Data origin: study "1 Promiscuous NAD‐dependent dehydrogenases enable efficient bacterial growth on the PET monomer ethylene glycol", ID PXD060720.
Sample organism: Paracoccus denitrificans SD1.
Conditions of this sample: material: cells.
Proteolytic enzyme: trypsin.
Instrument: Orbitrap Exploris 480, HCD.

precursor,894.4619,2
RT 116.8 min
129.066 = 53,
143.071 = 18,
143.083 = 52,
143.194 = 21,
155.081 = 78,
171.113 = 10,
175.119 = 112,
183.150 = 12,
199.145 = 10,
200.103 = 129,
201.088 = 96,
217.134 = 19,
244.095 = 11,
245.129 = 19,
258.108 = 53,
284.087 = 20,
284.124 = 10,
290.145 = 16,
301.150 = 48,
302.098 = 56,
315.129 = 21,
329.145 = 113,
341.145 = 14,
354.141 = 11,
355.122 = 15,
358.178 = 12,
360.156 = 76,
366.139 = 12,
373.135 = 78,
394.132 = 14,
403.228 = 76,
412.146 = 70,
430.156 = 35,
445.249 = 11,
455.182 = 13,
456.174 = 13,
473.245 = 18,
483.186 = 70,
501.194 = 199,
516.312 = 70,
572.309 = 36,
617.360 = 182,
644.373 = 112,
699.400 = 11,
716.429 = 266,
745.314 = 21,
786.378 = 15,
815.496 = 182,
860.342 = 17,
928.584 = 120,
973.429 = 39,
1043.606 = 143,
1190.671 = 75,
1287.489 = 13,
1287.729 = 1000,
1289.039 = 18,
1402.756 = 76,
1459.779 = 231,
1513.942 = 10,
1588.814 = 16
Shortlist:
- AGAEGDPFDLVVTLLDR, probability 99%
Mods: none
Elemental formula: C79H126N20O27
Calculated monoisotopic mass: 1786.9101 Da
Mass error: -0.5 ppm
Cleavages seen: 15 of 16
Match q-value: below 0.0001
Protein: DNA polymerase III, delta prime subunit (Pden_2145, A1B3Z3)
Protein positions: 272-288
Taxon: Paracoccus denitrificans
Measured neutral mass: 1786.909 Da
Order not shown by the fragments: A1-G2
Fragment assignments: 129.066 (b2), 175.119 (y1), 199.145 (internal VV), 200.103 (b3), 201.088 (internal AE), 217.134 (internal PF-28), 245.129 (internal PF), 258.108 (internal GAE), 284.087 (internal EGD-18), 290.145 (y2), 301.150 (a4), 302.098 (internal EGD), 315.129 (internal GAEG), 329.145 (b4), 360.156 (internal DPF), 373.135 (internal AEGD), 403.228 (y3), 483.186 (b6-18), 501.194 (b6), 516.312 (y4), 572.309 (internal PFDLV), 617.360 (y5), 644.373 (y11^2+), 699.400 (y6-17), 716.429 (y6), 745.314 (b8), 815.496 (y7), 860.342 (b9), 928.584 (y8), 973.429 (b10), 1043.606 (y9), 1190.671 (y10), 1287.729 (y11), 1402.756 (y12), 1459.779 (y13), 1588.814 (y14)